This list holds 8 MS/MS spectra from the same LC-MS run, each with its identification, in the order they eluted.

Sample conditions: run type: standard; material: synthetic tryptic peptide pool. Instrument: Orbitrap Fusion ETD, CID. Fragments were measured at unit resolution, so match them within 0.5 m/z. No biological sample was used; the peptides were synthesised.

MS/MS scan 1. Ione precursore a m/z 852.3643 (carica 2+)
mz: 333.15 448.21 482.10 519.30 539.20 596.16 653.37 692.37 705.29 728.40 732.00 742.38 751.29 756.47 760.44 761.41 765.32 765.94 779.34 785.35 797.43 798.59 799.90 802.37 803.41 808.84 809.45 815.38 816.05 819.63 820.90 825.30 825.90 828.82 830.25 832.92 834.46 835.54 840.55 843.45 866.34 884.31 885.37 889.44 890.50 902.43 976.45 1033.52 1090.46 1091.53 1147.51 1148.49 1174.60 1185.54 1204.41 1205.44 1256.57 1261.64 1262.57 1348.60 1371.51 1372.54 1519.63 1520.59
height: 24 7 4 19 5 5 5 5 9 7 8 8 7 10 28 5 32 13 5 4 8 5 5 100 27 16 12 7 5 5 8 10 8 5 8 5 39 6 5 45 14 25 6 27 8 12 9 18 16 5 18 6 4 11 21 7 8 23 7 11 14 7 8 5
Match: SPGGGSGGGGGSSPGEADTGR (prob. 0.99)
Termini: one end was not made by the enzyme
Peak identities:
y3	333.15
y4	448.21
b7-H2O	482.10
y5	519.30
b8-H2O	539.20
b9-H2O	596.16
b10-H2O	653.37
y7	705.29
b11	728.40
y18 2+	732.00
y19 2+	760.44
y8-NH3	785.35
b12-H2O	797.43
b12-H2O isotope	798.59
y20-H2O 2+	799.90
y8	802.37
y8 isotope	803.41
y20 2+	808.84
b12	815.38
p-H2O 2+	843.45
b13-H2O	884.31
y9	889.44
y9 isotope	890.50
b13	902.43
y10	976.45
y11	1033.52
y12	1090.46
y12 isotope	1091.53
y13	1147.51
y13 isotope	1148.49
b16	1185.54
y14	1204.41
y14 isotope	1205.44
b17	1256.57
y15	1261.64
y15 isotope	1262.57
y16	1348.60
b18	1371.51
b18 isotope	1372.54
y19	1519.63
y19 isotope	1520.59

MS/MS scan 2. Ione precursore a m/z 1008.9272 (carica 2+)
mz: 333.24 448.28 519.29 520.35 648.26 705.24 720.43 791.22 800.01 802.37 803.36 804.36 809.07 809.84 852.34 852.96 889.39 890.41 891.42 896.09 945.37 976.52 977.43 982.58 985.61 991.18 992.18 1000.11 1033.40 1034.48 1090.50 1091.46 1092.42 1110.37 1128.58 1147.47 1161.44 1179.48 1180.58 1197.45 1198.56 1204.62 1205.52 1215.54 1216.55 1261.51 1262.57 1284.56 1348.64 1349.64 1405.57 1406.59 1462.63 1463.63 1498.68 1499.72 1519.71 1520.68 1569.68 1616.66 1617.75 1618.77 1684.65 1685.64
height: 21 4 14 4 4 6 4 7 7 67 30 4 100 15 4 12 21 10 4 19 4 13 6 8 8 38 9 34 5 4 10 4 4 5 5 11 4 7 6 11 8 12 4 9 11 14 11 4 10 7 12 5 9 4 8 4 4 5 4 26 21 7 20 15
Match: PESSPGGGSGGGGGSSPGEADTGR (prob. 0.99)
Termini: one end was not made by the enzyme
Peak identities:
y3	333.24
y4	448.28
y5	519.29
y5 isotope	520.35
y6	648.26
y7	705.24
y20-H2O 2+	800.01
y8	802.37
y8 isotope	803.36
y20 2+	809.07
y9	889.39
y9 isotope	890.41
y22 2+	896.09
y10	976.52
y10 isotope	977.43
p-H2O 2+	1000.11
y11	1033.40
y11 isotope	1034.48
y12	1090.50
y12 isotope	1091.46
b15-H2O	1110.37
b15	1128.58
y13	1147.47
b16-H2O	1197.45
b16-H2O isotope	1198.56
y14	1204.62
y14 isotope	1205.52
b16	1215.54
y15	1261.51
y15 isotope	1262.57
a17	1284.56
y16	1348.64
y16 isotope	1349.64
y17	1405.57
y17 isotope	1406.59
y18	1462.63
y18 isotope	1463.63
b19	1498.68
b19 isotope	1499.72
y19	1519.71
y19 isotope	1520.68
b20	1569.68
y20	1616.66
y20 isotope	1617.75
b21	1684.65
b21 isotope	1685.64

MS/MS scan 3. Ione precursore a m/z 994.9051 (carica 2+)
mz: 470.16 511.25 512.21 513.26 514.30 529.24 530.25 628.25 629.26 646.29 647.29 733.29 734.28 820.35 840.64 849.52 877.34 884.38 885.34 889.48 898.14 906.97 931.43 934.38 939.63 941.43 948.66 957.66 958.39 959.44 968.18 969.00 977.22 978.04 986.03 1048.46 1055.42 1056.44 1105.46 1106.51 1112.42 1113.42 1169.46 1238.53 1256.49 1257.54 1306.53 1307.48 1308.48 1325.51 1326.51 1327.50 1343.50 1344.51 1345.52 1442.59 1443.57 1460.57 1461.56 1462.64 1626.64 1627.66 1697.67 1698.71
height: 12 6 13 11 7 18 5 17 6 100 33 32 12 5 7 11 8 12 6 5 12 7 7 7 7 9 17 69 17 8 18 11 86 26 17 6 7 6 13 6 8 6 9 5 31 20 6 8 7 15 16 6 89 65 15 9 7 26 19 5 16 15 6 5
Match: QPESSPGGGSGGGGGSSPGEADTG (prob. 0.90)
Termini: one end was not made by the enzyme
Peak identities:
b5-H2O	511.25
b5-NH3	512.21
b5	529.24
b5 isotope	530.25
y7-H2O	628.25
y7	646.29
y7 isotope	647.29
y8	733.29
y8 isotope	734.28
y9	820.35
y10	877.34
b10	884.38
b10 isotope	885.34
y11	934.38
b11	941.43
p-H2O 2+	986.03
y13	1048.46
b13	1055.42
b13 isotope	1056.44
y14	1105.46
y14 isotope	1106.51
b14	1112.42
b14 isotope	1113.42
b15	1169.46
b16-H2O	1238.53
b16	1256.49
b16 isotope	1257.54
y17	1306.53
b17-H2O	1325.51
b17-NH3	1326.51
b17-NH3 isotope	1327.50
b17	1343.50
b17 isotope	1344.51
y19-H2O	1442.59
y19-H2O isotope	1443.57
y19	1460.57
y19 isotope	1461.56
b20	1626.64
b20 isotope	1627.66
b21	1697.67
b21 isotope	1698.71

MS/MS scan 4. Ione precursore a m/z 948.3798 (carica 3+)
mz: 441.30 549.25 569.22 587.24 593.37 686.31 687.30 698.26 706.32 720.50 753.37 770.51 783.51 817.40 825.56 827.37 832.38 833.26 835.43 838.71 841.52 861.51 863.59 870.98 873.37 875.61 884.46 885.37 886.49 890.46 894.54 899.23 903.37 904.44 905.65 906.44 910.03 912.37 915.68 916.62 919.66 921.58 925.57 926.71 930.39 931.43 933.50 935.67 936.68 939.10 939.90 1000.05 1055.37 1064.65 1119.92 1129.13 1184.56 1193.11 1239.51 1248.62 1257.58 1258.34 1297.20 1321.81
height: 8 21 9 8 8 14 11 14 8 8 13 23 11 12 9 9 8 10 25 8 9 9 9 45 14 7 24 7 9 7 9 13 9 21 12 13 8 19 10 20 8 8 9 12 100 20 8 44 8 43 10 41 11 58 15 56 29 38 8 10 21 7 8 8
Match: AEEEQEEEEAEEDLQC[Carbamidomethyl]AHPC[Carbamidomethyl]DAPK (prob. 0.99)
Termini: one end was not made by the enzyme
Peak identities:
b4-H2O	441.30
b5-H2O	569.22
b5	587.24
b6-H2O	698.26
y12 2+	706.32
y14 2+	835.43
y15 2+	870.98
y16 2+	935.67
y17 2+	1000.05
y9	1055.37
y18 2+	1064.65
y19 2+	1129.13
y20 2+	1193.11
y21 2+	1257.58

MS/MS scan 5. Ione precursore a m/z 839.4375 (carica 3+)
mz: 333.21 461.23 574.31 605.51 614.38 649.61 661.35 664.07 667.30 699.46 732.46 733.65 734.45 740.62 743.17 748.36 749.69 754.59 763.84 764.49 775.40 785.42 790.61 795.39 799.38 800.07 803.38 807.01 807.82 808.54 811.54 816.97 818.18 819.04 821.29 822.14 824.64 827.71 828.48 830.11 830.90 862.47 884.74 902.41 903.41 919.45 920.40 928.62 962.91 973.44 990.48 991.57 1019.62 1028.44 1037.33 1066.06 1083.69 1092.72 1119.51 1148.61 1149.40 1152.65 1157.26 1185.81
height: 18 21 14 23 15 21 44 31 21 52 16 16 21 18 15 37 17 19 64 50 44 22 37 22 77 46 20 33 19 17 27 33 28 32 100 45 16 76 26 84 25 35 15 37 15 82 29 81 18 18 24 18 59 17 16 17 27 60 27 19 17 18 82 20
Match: LVTETLQQASRVAEAGNSSIQEGK (prob. 0.99)
Termini: one end was not made by the enzyme
Peak identities:
y3	333.21
y4	461.23
y5	574.31
b11 2+	614.38
y6	661.35
b12 2+	664.07
b13 2+	699.46
y7	748.36
b14 2+	763.84
b7	785.42
b15 2+	799.38
y8	862.47
y9	919.45
y9 isotope	920.40
b18 2+	928.62
y10-NH3	973.44
y10	990.48
y10 isotope	991.57
b20 2+ or y20-H2O 2+	1028.44
b21-H2O 2+	1083.69
b21 2+	1092.72
y11	1119.51
y22 2+	1152.65
b22 2+	1157.26
b23 2+	1185.81

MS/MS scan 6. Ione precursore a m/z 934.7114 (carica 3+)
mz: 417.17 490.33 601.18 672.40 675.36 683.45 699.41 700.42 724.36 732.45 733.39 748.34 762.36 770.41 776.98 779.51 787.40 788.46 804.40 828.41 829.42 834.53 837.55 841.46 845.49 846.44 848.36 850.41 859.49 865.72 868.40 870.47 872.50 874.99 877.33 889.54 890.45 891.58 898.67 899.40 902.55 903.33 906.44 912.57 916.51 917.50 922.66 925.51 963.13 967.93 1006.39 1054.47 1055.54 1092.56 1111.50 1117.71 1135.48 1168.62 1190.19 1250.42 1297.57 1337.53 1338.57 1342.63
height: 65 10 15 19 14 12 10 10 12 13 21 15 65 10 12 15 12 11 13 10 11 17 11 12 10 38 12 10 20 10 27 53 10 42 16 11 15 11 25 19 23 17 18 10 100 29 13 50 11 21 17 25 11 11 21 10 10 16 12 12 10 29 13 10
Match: AHPDFN[Deamidated]GGAWGPWASDEEEEEEEGR (prob. 0.90)
Peak identities:
y4	490.33
b6	683.45
b14-H2O 2+	724.36
b14 2+	733.39
y6	748.34
b15 2+	776.98
b16 2+	834.53
y14 2+	846.44
b9-H2O	850.41
b9	868.40
y15 2+	874.99
y7	877.33
y16 2+	967.93
y8	1006.39
b10	1054.47
b10 isotope	1055.54
b20 2+	1092.56
b11	1111.50
y9	1135.48
y10	1250.42
y23 2+	1297.57
y11	1337.53
y11 isotope	1338.57

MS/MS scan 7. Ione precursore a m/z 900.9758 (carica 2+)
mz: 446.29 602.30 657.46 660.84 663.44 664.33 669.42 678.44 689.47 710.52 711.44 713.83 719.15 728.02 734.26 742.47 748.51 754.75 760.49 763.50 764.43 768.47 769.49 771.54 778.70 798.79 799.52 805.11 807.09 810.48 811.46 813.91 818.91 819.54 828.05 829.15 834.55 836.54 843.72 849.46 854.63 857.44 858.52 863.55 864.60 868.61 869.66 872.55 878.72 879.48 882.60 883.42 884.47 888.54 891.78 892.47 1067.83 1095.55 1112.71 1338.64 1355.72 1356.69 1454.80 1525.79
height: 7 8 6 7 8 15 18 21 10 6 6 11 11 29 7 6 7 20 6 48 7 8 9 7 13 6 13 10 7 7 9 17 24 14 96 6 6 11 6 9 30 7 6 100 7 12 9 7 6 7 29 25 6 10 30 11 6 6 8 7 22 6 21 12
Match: QLVTETLQQASRVAEAG (prob. 0.99)
Termini: one end was not made by the enzyme
Peak identities:
y5	446.29
y6	602.30
b12 2+	678.44
y7	689.47
b13 2+	728.02
y8-H2O	742.47
y8	760.49
b14 2+	763.50
b7-NH3	768.47
b15 2+ or y16-H2O 2+	828.05
b16-H2O 2+	854.63
b16 2+	863.55
y9	888.54
p-H2O 2+	891.78
b10-NH3	1095.55
b10	1112.71
b12-NH3	1338.64
b12	1355.72
b12 isotope	1356.69
b13	1454.80
b14	1525.79

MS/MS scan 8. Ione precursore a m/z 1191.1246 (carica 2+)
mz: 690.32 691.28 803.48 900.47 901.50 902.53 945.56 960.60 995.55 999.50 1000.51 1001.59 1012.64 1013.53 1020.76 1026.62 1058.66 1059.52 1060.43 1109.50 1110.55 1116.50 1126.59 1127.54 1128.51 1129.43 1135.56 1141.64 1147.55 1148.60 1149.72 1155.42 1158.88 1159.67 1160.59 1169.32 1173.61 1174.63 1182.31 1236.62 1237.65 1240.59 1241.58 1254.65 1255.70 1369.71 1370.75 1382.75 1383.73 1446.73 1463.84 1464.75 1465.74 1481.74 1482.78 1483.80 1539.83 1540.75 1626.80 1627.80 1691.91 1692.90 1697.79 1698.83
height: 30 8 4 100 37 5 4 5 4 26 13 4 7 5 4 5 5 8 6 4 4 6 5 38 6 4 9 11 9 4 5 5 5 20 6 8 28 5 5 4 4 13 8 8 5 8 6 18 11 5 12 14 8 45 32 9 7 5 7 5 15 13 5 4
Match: NLLQSGAASGLELQVPLPSEDSR (prob. 0.99)
Termini: one end was not made by the enzyme
Peak identities:
y6	690.32
y6 isotope	691.28
y7	803.48
y8	900.47
y8 isotope	901.50
b11-NH3	995.55
y9	999.50
y9 isotope	1000.51
y10-H2O	1109.50
y10	1127.54
y10 isotope	1128.51
b12	1141.64
b13-H2O	1236.62
y11	1240.59
y11 isotope	1241.58
b13	1254.65
b13 isotope	1255.70
y12	1369.71
y12 isotope	1370.75
b14	1382.75
b14 isotope	1383.73
b15-H2O	1463.84
b15-NH3 or y13-H2O	1464.75
b15	1481.74
y13	1482.78
y13 isotope	1483.80
y14	1539.83
y14 isotope	1540.75
y15	1626.80
y15 isotope	1627.80
b17	1691.91
b17 isotope	1692.90
y16	1697.79
y16 isotope	1698.83